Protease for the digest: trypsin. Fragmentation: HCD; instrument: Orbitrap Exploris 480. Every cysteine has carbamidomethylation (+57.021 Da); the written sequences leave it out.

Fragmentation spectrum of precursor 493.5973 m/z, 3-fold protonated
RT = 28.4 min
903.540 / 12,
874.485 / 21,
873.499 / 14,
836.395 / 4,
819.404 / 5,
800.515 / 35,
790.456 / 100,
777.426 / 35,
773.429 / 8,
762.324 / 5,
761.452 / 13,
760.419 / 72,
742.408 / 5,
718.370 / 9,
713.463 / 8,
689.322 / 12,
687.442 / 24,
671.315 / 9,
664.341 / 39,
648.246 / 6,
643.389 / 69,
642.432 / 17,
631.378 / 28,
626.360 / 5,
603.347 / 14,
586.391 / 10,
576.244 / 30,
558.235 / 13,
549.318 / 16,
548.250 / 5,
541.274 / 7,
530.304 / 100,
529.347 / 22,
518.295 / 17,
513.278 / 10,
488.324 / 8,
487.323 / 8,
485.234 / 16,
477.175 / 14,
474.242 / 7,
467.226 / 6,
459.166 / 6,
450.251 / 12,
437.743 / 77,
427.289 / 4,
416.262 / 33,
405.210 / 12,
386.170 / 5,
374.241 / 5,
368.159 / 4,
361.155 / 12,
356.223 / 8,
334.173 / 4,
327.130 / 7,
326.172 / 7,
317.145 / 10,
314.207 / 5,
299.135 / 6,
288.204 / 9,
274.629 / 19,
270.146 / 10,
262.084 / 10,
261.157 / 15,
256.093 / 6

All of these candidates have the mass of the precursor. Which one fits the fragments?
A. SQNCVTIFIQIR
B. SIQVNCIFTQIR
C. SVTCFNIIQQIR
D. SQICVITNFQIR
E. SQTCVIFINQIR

Best fit: E

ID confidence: very strong
Identified fragments:
288.204 → y(2)
416.262 → y(3)
530.304 → y(4)
643.389 → y(5)
790.456 → y(6)
903.540 → y(7)
317.145 → b(3)
477.175 → b(4)
576.244 → b(5)
689.322 → b(6)
836.395 → b(7)
513.278 → y(4)-17
626.360 → y(5)-17
773.429 → y(6)-17
299.135 → b(3)-18
459.166 → b(4)-18
558.235 → b(5)-18
671.315 → b(6)-18
548.250 → a(5)
361.155 → internal-TCV
374.241 → internal-IFI
Probably mixed in: LLELLTER, 2+, precursor 493.80. Ions: y(3) 405.210, y(4) 518.295, y(5) 631.378, y(6) 760.419, y(7) 873.499